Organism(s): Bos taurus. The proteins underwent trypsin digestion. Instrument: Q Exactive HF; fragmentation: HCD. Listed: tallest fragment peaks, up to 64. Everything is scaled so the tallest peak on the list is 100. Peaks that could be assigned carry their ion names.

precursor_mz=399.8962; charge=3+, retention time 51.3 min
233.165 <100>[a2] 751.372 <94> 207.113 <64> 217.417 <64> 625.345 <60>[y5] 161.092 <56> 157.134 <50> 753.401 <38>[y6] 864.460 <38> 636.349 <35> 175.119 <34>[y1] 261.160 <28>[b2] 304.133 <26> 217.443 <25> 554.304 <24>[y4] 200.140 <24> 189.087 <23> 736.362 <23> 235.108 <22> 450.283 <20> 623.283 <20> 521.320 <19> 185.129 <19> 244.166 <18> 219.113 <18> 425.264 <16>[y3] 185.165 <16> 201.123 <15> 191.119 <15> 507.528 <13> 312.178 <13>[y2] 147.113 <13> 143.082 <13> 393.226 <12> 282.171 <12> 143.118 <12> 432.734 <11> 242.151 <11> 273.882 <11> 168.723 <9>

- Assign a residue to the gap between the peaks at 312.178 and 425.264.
  The difference is 113.086, which corresponds to leucine or isoleucine (L/I), residue mass 113.084.

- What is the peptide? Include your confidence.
  LFALQAEIHR (prob. 99%)

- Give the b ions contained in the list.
  b2.

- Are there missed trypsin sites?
  Zero missed sites.

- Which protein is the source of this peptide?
  WD repeat-containing protein 91 (WDR91, Q2HJE1), residues 199 to 208.

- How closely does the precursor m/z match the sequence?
  m/z calculated: 399.8961. Resulting error: +0.1 ppm.